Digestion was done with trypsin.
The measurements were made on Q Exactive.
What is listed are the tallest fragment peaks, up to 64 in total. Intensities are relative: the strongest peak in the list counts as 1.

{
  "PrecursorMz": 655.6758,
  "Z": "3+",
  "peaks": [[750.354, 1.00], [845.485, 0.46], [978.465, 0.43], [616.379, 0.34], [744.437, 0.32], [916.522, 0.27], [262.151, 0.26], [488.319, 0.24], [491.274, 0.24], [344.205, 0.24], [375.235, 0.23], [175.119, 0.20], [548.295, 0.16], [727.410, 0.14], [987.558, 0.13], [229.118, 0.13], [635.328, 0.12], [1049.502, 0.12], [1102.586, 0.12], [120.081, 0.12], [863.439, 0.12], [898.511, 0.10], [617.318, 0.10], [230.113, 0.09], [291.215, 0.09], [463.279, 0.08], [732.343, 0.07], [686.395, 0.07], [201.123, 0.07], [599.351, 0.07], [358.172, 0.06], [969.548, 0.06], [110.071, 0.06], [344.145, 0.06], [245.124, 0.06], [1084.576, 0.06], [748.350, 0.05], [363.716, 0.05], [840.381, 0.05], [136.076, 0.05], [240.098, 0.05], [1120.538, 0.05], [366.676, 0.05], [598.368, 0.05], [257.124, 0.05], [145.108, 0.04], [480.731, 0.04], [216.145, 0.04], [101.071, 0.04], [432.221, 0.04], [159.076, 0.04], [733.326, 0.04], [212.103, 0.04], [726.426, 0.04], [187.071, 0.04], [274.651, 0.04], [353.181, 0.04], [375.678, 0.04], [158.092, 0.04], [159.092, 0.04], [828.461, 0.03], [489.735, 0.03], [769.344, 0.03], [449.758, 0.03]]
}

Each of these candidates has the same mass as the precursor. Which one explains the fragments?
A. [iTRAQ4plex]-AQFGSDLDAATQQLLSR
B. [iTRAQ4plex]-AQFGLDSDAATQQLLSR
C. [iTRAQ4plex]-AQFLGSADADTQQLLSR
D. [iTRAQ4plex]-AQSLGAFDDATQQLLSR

It is A, [iTRAQ4plex]-AQFGSDLDAATQQLLSR.

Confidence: secure, 99%
Annotated peaks: 101.071 = Q immonium, 120.081 = F immonium, 145.108 = intact tag, 158.092 = y1-NH3, 159.076 = internal DA-CO, 175.119 = y1, 187.071 = internal DA, 201.123 = internal LS, 212.103 = internal TQ-H2O, 216.145 = b1, 229.118 = internal DL, 230.113 = internal TQ, 245.124 = y2-NH3, 257.124 = internal QQ, 262.151 = y2, 344.145 = internal DLD, 344.205 = b2, 358.172 = internal TQQ, 363.716 = y6-H2O^2, 375.235 = y3, 449.758 = y8-H2O^2, 463.279 = a3, 488.319 = y4, 491.274 = b3, 548.295 = b4, 598.368 = y5-H2O, 599.351 = y5-NH3, 616.379 = y5, 617.318 = b5-H2O, 635.328 = b5, 726.426 = y6-H2O, 727.410 = y6-NH3, 732.343 = b6-H2O, 733.326 = b6-NH3, 744.437 = y6, 750.354 = b6, 828.461 = y7-NH3, 845.485 = y7, 863.439 = b7, 898.511 = y8-H2O, 916.522 = y8, 969.548 = y9-H2O, 978.465 = b8, 987.558 = y9, 1049.502 = b9, 1084.576 = y10-H2O, 1102.586 = y10, 1120.538 = b10